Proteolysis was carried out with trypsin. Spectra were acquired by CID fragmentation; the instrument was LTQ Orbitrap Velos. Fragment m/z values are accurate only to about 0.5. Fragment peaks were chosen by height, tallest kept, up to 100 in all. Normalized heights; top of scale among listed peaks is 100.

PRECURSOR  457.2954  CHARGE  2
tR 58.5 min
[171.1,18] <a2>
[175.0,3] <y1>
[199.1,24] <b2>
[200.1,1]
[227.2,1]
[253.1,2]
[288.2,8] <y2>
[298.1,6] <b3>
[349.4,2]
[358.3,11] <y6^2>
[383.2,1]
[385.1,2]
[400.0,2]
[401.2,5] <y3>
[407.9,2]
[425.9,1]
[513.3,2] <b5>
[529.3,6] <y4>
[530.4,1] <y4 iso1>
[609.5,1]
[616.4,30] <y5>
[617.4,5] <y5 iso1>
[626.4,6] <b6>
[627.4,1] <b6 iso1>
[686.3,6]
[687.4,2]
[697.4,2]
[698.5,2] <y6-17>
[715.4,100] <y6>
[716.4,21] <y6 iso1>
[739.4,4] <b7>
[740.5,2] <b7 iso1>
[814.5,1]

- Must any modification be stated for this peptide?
  No, none.

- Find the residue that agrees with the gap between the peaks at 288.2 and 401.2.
  The interval measures 113.0 and matches leucine or isoleucine (L/I), residue mass 113.1.

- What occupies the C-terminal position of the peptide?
  Arginine, i.e. R.

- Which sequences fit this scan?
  {"VVVSQLIR": "99%"}

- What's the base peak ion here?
  Assignment for m/z 715.4: y6, i.e. the last 6 residues (VSQLIR), charge 1+.